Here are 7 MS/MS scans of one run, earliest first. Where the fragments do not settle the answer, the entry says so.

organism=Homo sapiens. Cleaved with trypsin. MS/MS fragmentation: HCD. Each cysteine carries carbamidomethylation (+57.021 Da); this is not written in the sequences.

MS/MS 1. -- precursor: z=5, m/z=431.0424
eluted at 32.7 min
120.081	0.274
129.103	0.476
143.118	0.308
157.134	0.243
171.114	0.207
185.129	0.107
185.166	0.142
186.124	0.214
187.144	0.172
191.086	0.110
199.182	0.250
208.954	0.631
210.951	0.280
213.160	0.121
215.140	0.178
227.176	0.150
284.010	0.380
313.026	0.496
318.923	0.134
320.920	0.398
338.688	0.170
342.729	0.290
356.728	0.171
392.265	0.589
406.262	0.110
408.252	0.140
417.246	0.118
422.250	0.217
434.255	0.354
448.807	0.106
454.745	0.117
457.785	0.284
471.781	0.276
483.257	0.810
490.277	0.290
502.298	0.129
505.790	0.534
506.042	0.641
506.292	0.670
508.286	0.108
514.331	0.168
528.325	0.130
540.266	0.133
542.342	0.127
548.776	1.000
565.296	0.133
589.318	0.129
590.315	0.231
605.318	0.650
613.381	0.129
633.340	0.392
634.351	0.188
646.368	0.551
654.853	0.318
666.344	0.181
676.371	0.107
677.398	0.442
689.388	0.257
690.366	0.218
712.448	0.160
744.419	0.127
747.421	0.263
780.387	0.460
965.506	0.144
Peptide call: MSLRGKAVVLMGKNTMMRK [0.99]
Elemental formula: C90H167N29O23S4
Cleavages seen: 10 of 18
Taxon: Homo sapiens
Measured neutral mass: 2150.176 Da
Ions assigned:
- 434.26: y3
- 565.30: y4
- 666.34: y5
- 780.39: y6
- 454.75: y7^2
- 965.51: y8
- 483.26: y8^2
- 548.78: y9^2
- 605.32: y10^2
- 654.85: y11^2
- 744.42: b7
- 422.25: b8^2
- 471.78: b9^2
- 528.33: b10^2
- 129.10: y1-H2O
- 540.27: y9-NH3^2
- 677.40: b13-H2O^2
- 191.09: a2

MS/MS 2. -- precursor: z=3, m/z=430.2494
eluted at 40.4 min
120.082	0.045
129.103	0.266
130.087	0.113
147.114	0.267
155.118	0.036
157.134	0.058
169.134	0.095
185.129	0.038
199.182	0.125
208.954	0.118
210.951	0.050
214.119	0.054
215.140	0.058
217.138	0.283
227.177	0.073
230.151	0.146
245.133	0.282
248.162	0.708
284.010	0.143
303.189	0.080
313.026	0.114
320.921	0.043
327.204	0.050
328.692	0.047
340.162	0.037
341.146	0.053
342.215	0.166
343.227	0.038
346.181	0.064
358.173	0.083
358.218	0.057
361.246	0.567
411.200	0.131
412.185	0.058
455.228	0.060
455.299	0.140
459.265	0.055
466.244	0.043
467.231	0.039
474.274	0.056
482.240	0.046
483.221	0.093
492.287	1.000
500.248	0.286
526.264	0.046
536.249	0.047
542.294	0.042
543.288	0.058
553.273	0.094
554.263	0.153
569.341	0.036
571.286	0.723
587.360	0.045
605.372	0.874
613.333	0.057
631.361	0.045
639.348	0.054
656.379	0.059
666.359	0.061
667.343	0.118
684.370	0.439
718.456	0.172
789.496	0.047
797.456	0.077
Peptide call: DNKAAALLMLTK [0.99]
Elemental formula: C56H101N15O17S
Cleavages seen: 9 of 11
Taxon: Homo sapiens
Measured neutral mass: 1287.726 Da
Ions assigned:
- 147.11: y1
- 248.16: y2
- 361.25: y3
- 492.29: y4
- 605.37: y5
- 303.19: y5^2
- 718.46: y6
- 789.50: y7
- 587.36: y11^2
- 358.17: b3
- 500.25: b5
- 571.29: b6
- 684.37: b7
- 797.46: b8
- 129.10: y1-H2O
- 130.09: y1-NH3
- 230.15: y2-H2O
- 474.27: y4-H2O
- 340.16: b3-H2O
- 341.15: b3-NH3
- 411.20: b4-H2O
- 412.19: b4-NH3
- 482.24: b5-H2O
- 483.22: b5-NH3
- 553.27: b6-H2O
- 554.26: b6-NH3
- 666.36: b7-H2O
- 667.34: b7-NH3
- 543.29: a6
- 656.38: a7
- 157.13: int. AL-CO
- 185.13: int. AL
- 199.18: int. LL-CO
- 214.12: int. AAA
- 215.14: int. LT
- 217.14: int. LM-CO
- 227.18: int. LL
- 245.13: int. LM
- 327.20: int. AAAL
- 342.22: int. KAAA
- 346.18: int. MLT
- 358.22: int. LLM
- 459.27: int. LMLT

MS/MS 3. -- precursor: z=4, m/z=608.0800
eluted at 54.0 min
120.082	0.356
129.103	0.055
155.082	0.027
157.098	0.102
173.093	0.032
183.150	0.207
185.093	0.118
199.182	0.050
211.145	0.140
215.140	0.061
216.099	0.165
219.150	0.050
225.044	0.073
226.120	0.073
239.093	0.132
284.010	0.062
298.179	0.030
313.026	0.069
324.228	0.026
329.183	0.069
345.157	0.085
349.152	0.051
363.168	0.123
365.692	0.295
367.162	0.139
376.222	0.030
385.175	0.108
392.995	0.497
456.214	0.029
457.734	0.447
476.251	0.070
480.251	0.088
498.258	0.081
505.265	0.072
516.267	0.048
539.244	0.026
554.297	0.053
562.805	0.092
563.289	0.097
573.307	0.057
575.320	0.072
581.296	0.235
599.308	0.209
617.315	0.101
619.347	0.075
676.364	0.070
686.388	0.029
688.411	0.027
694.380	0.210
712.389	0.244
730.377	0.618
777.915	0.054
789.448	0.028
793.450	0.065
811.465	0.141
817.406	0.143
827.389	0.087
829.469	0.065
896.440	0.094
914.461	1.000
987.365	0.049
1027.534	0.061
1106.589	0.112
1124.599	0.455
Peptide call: EATTLTIVFSQLPLPSPQETQK selected as M+1 [0.75] / EATTLTIVFSQ(+0.98)LPLPSPQETQK [0.10]
Deamidation and a 13C precursor both add about 1 Da.
Taxon: Homo sapiens
Measured neutral mass: 2428.291 Da (M+1 peak)
Ions assigned under the best match:
- 376.22: y3
- 505.27: y4
- 730.38: y6
- 365.69: y6^2
- 817.41: y7
- 914.46: y8
- 457.73: y8^2
- 1027.53: y9
- 1124.60: y10
- 562.81: y10^2
- 619.35: y11^2
- 516.27: b5
- 617.32: b6
- 829.47: b8
- 129.10: y1-H2O
- 896.44: y8-H2O
- 1106.59: y10-H2O
- 554.30: y10-NH3^2
- 385.18: b4-H2O
- 498.26: b5-H2O
- 599.31: b6-H2O
- 712.39: b7-H2O
- 811.47: b8-H2O
- 173.09: a2
- 157.10: int. PS-CO
- 183.15: int. LP-CO
- 185.09: int. PS
- 211.15: int. LP
- 215.14: int. TL
- 216.10: int. SQ
- 226.12: int. PQ
- 298.18: int. LPS
- 324.23: int. LPL
- 329.18: int. SQL
- 345.16: int. FSQ-H2O
- 363.17: int. FSQ
- 456.21: int. PQET
- 476.25: int. FSQL
- 120.08: immonium F

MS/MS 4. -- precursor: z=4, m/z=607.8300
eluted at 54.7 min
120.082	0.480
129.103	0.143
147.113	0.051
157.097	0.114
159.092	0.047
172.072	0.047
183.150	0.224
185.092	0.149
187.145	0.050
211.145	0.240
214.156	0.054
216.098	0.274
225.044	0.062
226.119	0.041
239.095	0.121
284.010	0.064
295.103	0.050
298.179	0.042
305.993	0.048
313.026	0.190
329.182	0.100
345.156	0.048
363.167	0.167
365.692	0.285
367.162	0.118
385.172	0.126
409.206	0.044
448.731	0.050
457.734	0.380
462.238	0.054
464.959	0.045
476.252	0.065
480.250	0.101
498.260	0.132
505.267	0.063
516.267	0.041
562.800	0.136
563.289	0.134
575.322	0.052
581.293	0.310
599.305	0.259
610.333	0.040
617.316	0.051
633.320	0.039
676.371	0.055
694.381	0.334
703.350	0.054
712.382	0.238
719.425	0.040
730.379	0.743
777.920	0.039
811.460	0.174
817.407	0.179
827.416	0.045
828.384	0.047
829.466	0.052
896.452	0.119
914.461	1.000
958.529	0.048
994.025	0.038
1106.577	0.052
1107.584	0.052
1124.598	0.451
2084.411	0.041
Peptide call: EATTLTIVFSQLPLPSPQETQK [0.90]
Elemental formula: C109H178N26O36
Cleavages seen: 10 of 21
Taxon: Homo sapiens
Measured neutral mass: 2427.291 Da
Ions assigned:
- 147.11: y1
- 505.27: y4
- 633.32: y5
- 730.38: y6
- 365.69: y6^2
- 817.41: y7
- 409.21: y7^2
- 914.46: y8
- 457.73: y8^2
- 1124.60: y10
- 562.80: y10^2
- 516.27: b5
- 617.32: b6
- 829.47: b8
- 129.10: y1-H2O
- 896.45: y8-H2O
- 448.73: y8-H2O^2
- 1106.58: y10-H2O
- 1107.58: y10-NH3
- 610.33: y11-H2O^2
- 385.17: b4-H2O
- 498.26: b5-H2O
- 599.31: b6-H2O
- 712.38: b7-H2O
- 811.46: b8-H2O
- 958.53: b9-H2O
- 157.10: int. PS-CO
- 183.15: int. LP-CO
- 185.09: int. PS
- 211.15: int. LP
- 216.10: int. SQ
- 226.12: int. PQ
- 298.18: int. LPS
- 329.18: int. SQL
- 345.16: int. FSQ-H2O
- 363.17: int. FSQ
- 462.24: int. VFSQ
- 476.25: int. FSQL
- 120.08: immonium F

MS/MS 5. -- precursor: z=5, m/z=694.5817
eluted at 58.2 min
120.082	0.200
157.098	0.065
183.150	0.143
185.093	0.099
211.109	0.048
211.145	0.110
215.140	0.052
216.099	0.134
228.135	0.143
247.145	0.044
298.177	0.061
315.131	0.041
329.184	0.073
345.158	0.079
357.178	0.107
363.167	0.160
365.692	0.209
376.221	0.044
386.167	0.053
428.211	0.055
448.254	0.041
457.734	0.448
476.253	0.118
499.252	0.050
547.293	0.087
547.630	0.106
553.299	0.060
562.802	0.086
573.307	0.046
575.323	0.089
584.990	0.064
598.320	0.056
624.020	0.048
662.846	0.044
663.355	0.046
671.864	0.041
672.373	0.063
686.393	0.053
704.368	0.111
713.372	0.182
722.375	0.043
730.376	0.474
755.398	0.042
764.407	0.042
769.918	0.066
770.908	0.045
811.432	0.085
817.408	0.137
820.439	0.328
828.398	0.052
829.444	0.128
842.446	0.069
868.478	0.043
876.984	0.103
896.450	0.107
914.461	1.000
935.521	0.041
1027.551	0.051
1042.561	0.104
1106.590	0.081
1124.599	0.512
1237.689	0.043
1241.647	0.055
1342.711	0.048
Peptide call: LNEAAVTVSREATTLTIVFSQLPLPSPQETQK [0.99]
Elemental formula: C153H254N40O51
Cleavages seen: 17 of 31
Taxon: Homo sapiens
Measured neutral mass: 3467.872 Da
Ions assigned:
- 376.22: y3
- 730.38: y6
- 365.69: y6^2
- 817.41: y7
- 914.46: y8
- 457.73: y8^2
- 1027.55: y9
- 1124.60: y10
- 562.80: y10^2
- 1237.69: y11
- 228.14: b2
- 357.18: b3
- 428.21: b4
- 499.25: b5
- 598.32: b6
- 1241.65: b12
- 1342.71: b13
- 722.38: b14^2
- 829.44: b16^2
- 935.52: b18^2
- 896.45: y8-H2O
- 1106.59: y10-H2O
- 211.11: b2-NH3
- 662.85: b13-H2O^2
- 713.37: b14-H2O^2
- 769.92: b15-H2O^2
- 820.44: b16-H2O^2
- 876.98: b17-H2O^2
- 329.18: a3
- 157.10: int. PS-CO
- 183.15: int. LP-CO
- 185.09: int. PS
- 211.15: int. LP
- 215.14: int. TL
- 216.10: int. SQ
- 247.15: int. VF
- 298.18: int. LPS
- 315.13: int. NEA
- 345.16: int. FSQ-H2O
- 363.17: int. FSQ
- 386.17: int. NEAA
- 476.25: int. FSQL
- 120.08: immonium F

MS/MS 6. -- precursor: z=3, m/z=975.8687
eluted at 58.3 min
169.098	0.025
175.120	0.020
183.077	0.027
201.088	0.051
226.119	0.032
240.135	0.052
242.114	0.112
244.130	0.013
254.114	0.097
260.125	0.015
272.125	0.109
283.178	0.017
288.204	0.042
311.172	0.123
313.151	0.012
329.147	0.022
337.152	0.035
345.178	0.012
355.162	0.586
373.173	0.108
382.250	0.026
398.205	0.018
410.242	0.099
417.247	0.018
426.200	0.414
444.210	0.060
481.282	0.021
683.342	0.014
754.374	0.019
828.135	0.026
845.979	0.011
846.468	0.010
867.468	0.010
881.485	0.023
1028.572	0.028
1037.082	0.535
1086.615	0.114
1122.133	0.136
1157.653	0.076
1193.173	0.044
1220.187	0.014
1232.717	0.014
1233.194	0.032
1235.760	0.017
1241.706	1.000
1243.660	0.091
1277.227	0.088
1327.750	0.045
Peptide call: (+42.01)-ASATAPAAAVPTLASPLEQLRHLAEELR [0.99]
Elemental formula: C128H213N37O41
Cleavages seen: 14 of 27
Taxon: Homo sapiens
Measured neutral mass: 2924.584 Da
Ions assigned:
- 175.12: y1
- 288.20: y2
- 417.25: y3
- 867.47: y7
- 881.49: y15^2
- 1037.08: y18^2
- 1086.62: y19^2
- 1122.13: y20^2
- 1157.65: y21^2
- 1193.17: y22^2
- 1241.71: y23^2
- 1277.23: y24^2
- 1327.75: y25^2
- 201.09: b2
- 272.13: b3
- 373.17: b4
- 444.21: b5
- 683.34: b8
- 754.37: b9
- 1028.57: y18-NH3^2
- 1233.19: y23-NH3^2
- 183.08: b2-H2O
- 254.11: b3-H2O
- 355.16: b4-H2O
- 426.20: b5-H2O
- 244.13: a3
- 345.18: a4
- 169.10: int. AP
- 240.14: int. APA
- 242.11: int. SAT-H2O
- 260.13: int. SAT
- 311.17: int. APAA
- 410.24: int. PAAAV

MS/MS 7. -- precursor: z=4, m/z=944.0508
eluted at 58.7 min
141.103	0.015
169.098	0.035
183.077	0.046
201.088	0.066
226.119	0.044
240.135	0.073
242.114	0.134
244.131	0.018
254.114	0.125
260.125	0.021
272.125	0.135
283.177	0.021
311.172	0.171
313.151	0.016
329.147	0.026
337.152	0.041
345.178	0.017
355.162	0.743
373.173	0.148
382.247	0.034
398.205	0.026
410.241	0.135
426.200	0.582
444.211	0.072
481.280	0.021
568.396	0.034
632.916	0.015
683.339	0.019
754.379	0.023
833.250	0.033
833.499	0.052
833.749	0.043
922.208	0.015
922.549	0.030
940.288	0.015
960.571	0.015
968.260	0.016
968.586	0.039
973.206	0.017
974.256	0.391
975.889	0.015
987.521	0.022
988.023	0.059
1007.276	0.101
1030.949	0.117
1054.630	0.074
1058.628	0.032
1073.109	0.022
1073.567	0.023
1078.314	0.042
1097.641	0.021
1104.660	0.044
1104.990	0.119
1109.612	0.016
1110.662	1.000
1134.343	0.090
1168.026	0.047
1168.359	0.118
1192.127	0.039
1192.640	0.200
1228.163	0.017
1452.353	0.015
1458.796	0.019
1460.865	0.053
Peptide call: (+42.01)-ASATAPAAAVPTLASPLEQLRHLAEELRLLLPRVR [0.90]
Elemental formula: C168H286N50O48
Cleavages seen: 11 of 34
Taxon: Homo sapiens
Measured neutral mass: 3772.174 Da
Ions assigned:
- 568.40: y9^2
- 632.92: y10^2
- 1460.87: y25^2
- 974.26: y25^3
- 1007.28: y26^3
- 1030.95: y27^3
- 1054.63: y28^3
- 1078.31: y29^3
- 1110.66: y30^3
- 1134.34: y31^3
- 1168.03: y32^3
- 201.09: b2
- 272.13: b3
- 373.17: b4
- 444.21: b5
- 683.34: b8
- 754.38: b9
- 1452.35: y25-NH3^2
- 183.08: b2-H2O
- 254.11: b3-H2O
- 355.16: b4-H2O
- 426.20: b5-H2O
- 244.13: a3
- 345.18: a4
- 141.10: int. AP-CO
- 169.10: int. AP
- 240.14: int. APA
- 242.11: int. SAT-H2O
- 260.13: int. SAT
- 311.17: int. APAA
- 410.24: int. PAAAV
- 1168.36: y32^3 M+1